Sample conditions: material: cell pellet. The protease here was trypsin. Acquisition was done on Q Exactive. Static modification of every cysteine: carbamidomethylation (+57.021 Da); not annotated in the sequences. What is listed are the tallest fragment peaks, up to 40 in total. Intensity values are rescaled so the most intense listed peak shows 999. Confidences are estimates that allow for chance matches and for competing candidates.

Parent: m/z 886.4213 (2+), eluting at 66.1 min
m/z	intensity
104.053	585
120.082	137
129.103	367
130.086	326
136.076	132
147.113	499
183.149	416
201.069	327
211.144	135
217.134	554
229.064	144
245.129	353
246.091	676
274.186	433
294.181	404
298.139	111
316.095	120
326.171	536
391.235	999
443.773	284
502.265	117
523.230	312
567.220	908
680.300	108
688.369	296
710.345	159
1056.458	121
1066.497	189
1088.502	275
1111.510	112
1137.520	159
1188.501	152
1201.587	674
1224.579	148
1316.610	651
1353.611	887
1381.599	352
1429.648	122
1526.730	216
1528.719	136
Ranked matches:
  MNPLDLSQYPAEPFK and a sodium ion in place of a proton (+21.982 Da), position not fixed by the fragments [90%]
Precursor neutral mass: 1770.828 Da
Fragment annotation: 391.235 (y3), 1353.611 (a12), 246.091 (b2), 1201.587 (y10), 1316.610 (y11), 104.053 (imm(M)), 217.134 (internal PF-CO), 326.171 (internal PLD), 147.113 (y1), 183.149 (internal PL-CO), 294.181 (y2), 129.103 (y1-H2O), 245.129 (internal PF), 1381.599 (b12), 130.086 (y1-NH3), 1088.502 (y9), 1526.730 (y13), 710.345 (y6), 229.064 (b2-NH3), 120.082 (imm(F)), 211.144 (internal PL), 136.076 (imm(Y))